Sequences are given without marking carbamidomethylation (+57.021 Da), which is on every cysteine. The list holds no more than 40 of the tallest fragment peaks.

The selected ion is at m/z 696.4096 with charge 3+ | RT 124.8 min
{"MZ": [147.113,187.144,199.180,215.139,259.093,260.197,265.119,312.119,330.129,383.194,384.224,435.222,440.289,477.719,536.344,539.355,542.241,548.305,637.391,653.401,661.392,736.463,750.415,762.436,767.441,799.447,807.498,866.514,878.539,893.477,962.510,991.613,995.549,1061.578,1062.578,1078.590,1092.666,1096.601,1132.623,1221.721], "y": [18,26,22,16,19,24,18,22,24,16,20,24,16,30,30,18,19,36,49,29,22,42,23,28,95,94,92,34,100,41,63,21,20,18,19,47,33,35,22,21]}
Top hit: KPTIVNNVETLAAVTYIIK (confident, 99%)
PTMs: none
Chemical formula: C96H163N23O28
Theoretical neutral mass: 2086.2038 Da
Error: +1.5 ppm
Intensity explained: 63%
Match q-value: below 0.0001
Protein's organism: Bdellovibrio bacteriovorus
Precursor neutral mass: 2086.207 Da
Labelled peaks: y(8) at 878.539 | b(7) at 767.441 | y(7) at 807.498 | y(5) at 637.391 | b(10)-18 at 1078.590 | y(6) at 736.463 | b(10) at 1096.601 | b(8) at 866.514 | y(10) at 1092.666 | y(4) at 536.344 | b(6) at 653.401 | y(3)^2 at 187.144 | int(AVTY) at 435.222 | y(2) at 260.197 | b(7)-17 at 750.415 | y(9) at 991.613 | y(11) at 1221.721 | b(9) at 995.549 | b(7)^2 at 384.224 | b(5) at 539.355 | y(1) at 147.113 | int(TY) at 265.119 | int(TI) at 215.139 | b(4) at 440.289
Apparently also in the isolation window: EEAVYPVEWLR (2+, m/z 695.85): b(2) at 259.093 | b(3) at 330.129 | y(6) at 799.447 | y(7) at 962.510 | y(8) at 1061.578 | y(9) at 1132.623

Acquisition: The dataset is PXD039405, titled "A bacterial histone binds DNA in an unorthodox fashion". Sample details: organism: Bdellovibrio bacteriovorus; material: cells; extract: whole cell extract; method: Q Exactive, HCD, 120 min gradient. Cleavage enzyme: trypsin. Fragment ions were generated by HCD.